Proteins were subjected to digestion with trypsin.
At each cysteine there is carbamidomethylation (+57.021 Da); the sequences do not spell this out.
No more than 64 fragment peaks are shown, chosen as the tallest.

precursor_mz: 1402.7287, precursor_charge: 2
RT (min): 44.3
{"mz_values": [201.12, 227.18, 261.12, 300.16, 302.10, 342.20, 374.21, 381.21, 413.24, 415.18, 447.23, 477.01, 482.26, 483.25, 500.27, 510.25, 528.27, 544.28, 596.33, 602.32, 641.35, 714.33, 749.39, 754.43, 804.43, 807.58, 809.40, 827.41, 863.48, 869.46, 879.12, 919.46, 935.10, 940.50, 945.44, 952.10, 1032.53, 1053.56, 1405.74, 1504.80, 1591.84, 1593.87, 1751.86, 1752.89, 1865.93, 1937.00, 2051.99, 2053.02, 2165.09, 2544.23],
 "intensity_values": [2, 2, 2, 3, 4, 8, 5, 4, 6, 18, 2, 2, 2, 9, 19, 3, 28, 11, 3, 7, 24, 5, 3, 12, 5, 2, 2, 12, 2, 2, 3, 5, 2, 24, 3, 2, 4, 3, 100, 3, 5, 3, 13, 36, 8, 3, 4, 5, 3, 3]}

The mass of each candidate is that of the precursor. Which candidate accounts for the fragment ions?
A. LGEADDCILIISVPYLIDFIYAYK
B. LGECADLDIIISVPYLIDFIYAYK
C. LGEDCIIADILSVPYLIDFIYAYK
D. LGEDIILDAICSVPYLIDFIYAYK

D = LGEDIILDAICSVPYLIDFIYAYK. b and y ions that find a matching peak: 9 for A, 9 for B, 10 for C and 16 for D.

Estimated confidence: high, 99%
Marked peaks:
- 1405.74: y11
- 528.27: b5
- 641.35: b6
- 940.50: b9
- 500.27: a5
- 415.18: b4
- 1751.86: y14
- 754.43: b7
- 544.28: y4
- 342.20: internal-DII
- 602.32: internal-PYLID
- 413.24: internal-ILDA
- 374.21: internal-PYL
- 804.43: y6
- 919.46: y7
- 1591.84: y13
- 302.10: internal-GED
- 1032.53: y8
- 381.21: y3
- 300.16: b3
- 749.39: internal-PYLIDF
- 510.25: b5-H2O
- 1504.80: y12
- 869.46: b8
- 261.12: internal-PY
- 227.18: internal-II